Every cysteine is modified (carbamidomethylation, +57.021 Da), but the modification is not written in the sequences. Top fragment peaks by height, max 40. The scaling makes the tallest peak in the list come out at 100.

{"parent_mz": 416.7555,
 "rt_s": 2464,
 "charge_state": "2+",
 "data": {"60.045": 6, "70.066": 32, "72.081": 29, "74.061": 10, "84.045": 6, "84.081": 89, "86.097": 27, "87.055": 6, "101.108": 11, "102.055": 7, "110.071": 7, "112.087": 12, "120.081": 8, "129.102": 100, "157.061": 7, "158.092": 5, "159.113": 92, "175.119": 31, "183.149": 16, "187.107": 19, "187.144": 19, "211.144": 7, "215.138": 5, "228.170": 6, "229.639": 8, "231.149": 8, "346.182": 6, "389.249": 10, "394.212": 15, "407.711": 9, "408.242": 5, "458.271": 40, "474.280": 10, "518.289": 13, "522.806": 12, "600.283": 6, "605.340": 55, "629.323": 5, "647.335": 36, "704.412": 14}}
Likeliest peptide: KVFPVSR
Conf.: 98%
PTMs: none
Calculated monoisotopic mass: 831.4967 Da
Precursor error: -0.3 ppm
Bonds covered: 4 of 6
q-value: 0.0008
Protein: GTPase Era, mitochondrial (ERAL1, O75616)
Protein's organism: Homo sapiens
Neutral mass: 831.496 Da
Order not fixed by the main ion series: P4-S6
Annotated peaks: 175.119 -> y1 | 458.271 -> y4 | 229.639 -> y4²⁺ | 605.340 -> y5 | 704.412 -> y6 | 228.170 -> b2 | 158.092 -> y1-NH3 | 211.144 -> b2-NH3 | 101.108 -> a1 | 408.242 -> p-NH3²⁺ | 60.045 -> imm(S) | 70.066 -> imm(P) | 72.081 -> imm(V) | 84.081 -> imm(K-NH3) | 112.087 -> imm(R-NH3) | 120.081 -> imm(F)

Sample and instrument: The study covers Homo sapiens and Mus musculus. Proteins were cut into peptides with trypsin. Measurements were performed with Q Exactive as the instrument.